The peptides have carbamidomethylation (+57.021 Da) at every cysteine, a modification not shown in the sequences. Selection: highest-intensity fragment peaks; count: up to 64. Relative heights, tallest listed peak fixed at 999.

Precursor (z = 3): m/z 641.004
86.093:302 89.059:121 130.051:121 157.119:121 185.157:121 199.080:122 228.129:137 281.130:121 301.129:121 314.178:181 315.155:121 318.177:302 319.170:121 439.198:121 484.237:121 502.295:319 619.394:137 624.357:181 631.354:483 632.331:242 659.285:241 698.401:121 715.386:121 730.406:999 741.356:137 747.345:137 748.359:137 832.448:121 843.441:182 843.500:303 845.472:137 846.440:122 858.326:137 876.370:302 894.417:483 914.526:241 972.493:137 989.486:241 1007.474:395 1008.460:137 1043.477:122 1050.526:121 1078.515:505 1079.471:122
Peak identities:
318.177 → y3 +NGK
502.295 → y5 +AL
730.406 → y7 +VE
843.500 → y8 +I
914.526 → y9 +A
1007.474 → b10
1078.515 → b11 +A
846.440 → y16-H2O²⁺
1050.526 → a11
Sequences that fit: {"GPGTSFEFALAIVEALNGK": "very likely"}
Modifications: none; Molecular formula: C88H137N21O27; Calculated mass: 1919.9993 Da; Intensity explained: 36%; Bonds covered: 5 of 18; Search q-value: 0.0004; Organism: Homo sapiens; Precursor neutral mass: 1919.990 Da; Order not shown by the fragments: G1-L10, V13-E14, A15-L16, N17-K19

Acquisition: Species: Homo sapiens. Proteins were digested with trypsin. Acquisition was done on TripleTOF 5600.